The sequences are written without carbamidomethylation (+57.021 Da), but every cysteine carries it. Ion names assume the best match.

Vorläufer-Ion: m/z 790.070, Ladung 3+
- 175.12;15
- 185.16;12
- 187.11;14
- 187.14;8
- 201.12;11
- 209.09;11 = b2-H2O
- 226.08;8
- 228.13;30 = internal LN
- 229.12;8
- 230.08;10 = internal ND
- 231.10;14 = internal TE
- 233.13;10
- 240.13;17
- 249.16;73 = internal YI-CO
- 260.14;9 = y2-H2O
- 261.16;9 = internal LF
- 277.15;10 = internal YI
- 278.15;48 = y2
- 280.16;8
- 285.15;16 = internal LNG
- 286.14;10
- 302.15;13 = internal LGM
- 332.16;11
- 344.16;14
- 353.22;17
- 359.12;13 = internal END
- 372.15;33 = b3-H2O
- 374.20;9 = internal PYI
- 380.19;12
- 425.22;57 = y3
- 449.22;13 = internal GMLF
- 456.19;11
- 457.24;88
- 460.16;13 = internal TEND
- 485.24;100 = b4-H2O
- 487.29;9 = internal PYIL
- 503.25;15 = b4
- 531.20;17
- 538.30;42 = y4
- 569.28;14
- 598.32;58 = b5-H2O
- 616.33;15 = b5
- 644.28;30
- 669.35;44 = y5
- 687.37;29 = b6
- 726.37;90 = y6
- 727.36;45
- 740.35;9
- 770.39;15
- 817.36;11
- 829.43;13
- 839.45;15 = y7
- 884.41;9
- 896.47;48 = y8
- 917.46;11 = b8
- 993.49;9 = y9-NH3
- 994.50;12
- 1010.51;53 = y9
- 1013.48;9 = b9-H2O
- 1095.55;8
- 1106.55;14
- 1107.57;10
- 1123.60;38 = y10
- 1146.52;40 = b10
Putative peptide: EPYILATENDVLNGLGMLFMK
Certainty: confident, 99%
Runners-up: -
Mods: none
Share of listed intensity explained: 68%
Cleavages seen: 14 of 20
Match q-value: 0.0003
Precursor neutral mass: 2367.188 Da
Order taken from the database: E1-I4, T7-E8, N9-D10, M20-K21

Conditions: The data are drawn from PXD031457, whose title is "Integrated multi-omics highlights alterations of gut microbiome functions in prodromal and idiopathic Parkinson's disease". The sample: organism: human gut metagenome; material: feces. Proteolytic enzyme: trypsin. Data acquired on Q Exactive HF.